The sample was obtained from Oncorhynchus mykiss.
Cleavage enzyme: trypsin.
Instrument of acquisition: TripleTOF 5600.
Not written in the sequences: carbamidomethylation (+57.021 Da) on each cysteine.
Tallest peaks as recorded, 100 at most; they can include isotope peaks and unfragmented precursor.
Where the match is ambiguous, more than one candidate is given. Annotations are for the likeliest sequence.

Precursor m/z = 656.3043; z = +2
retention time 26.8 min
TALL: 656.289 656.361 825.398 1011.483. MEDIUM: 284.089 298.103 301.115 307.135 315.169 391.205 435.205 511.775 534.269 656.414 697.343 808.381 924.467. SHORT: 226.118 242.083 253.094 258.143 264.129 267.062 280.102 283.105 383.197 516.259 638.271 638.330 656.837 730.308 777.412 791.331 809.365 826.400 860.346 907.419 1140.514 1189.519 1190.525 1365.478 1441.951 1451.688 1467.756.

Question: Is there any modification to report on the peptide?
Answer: No, nothing to report.

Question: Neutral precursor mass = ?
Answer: Applying (m/z − 1.00728) × 2 yields 1310.594 Da.

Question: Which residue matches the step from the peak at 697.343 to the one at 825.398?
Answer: That is a gap of 128.055, so it matches glutamine (Q) (residue mass 128.059).

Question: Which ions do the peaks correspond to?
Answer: 435.205 (y3); 534.269 (y4); 697.343 (y5); 825.398 (y6); 924.467 (y7); 1011.483 (y8); 1140.514 (y9); 301.115 (b3); 258.143 (y2-NH3); 516.259 (y4-H2O); 808.381 (y6-NH3); 907.419 (y7-NH3); 283.105 (b3-H2O); 284.089 (b3-NH3); 315.169 (internal-SVQ); 826.400 (y6 M+1)

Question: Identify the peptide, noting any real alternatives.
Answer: NGESVQYVCQK
Confidence: very strong
Runners-up: nothing close